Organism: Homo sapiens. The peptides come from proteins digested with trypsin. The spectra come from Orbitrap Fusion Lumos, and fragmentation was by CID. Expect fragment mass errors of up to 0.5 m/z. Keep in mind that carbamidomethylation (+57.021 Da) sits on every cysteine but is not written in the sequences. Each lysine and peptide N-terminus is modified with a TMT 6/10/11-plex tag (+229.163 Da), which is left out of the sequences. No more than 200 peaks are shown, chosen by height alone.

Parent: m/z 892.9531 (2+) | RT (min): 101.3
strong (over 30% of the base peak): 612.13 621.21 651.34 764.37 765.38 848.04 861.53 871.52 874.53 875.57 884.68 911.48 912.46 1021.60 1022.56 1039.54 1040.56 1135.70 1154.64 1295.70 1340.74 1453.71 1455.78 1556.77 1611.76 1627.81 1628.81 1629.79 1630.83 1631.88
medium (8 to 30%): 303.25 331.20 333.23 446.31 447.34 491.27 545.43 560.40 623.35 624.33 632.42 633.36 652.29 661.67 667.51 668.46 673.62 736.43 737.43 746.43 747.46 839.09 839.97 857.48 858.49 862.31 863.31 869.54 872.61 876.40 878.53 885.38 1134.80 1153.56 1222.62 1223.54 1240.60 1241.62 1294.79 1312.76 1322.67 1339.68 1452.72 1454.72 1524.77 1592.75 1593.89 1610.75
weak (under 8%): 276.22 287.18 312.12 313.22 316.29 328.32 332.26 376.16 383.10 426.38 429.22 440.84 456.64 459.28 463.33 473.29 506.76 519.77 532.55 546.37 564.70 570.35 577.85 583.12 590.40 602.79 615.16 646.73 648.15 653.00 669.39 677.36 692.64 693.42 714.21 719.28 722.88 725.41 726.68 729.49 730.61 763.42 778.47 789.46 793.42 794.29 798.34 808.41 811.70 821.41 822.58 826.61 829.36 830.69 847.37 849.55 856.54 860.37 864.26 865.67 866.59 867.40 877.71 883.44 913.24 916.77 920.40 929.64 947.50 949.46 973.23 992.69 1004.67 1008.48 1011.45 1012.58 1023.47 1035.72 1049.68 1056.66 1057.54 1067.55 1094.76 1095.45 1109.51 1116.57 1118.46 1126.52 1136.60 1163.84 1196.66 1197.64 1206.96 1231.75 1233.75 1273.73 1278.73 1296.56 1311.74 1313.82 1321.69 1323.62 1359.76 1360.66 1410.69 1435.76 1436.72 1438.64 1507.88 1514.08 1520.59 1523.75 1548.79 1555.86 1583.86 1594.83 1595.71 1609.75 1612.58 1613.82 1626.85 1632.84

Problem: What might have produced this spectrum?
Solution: TCCLFQNSVIASR, 99%

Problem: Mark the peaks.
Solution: b4 at 764.37 | y9 at 1021.60 | b5 at 911.48 | b3 at 651.34 | b6 at 1039.54 | y8 at 874.53 | y10 at 1134.80 | b9 at 1339.68 | a4 at 736.43 | b2 at 491.27 | b9-17 at 1322.67 | y7 or b4-18 at 746.43 | y8-17 at 857.48 | y11 at 1294.79 | y3 at 333.23 | b1 at 331.20 | a3 at 623.35 | y4 at 446.31 | b8-17 at 1223.54 | y6 at 632.42 | b8 at 1240.60 | b7 at 1153.56 | b12-18 at 1592.75 | b12 at 1610.75 | b10 at 1452.72 | b8-18 at 1222.62 | a1 at 303.25 | b12-18 isotope at 1593.89 | y5 at 545.43 | y8-17 isotope at 858.49 | a5 at 883.44 | y12-18 at 1436.72 | b2-18 at 473.29 | b11 at 1523.75 | b9-17 isotope at 1323.62 | a2 at 463.33 | b9-18 at 1321.69 | y8-18 at 856.54 | b10-17 at 1435.76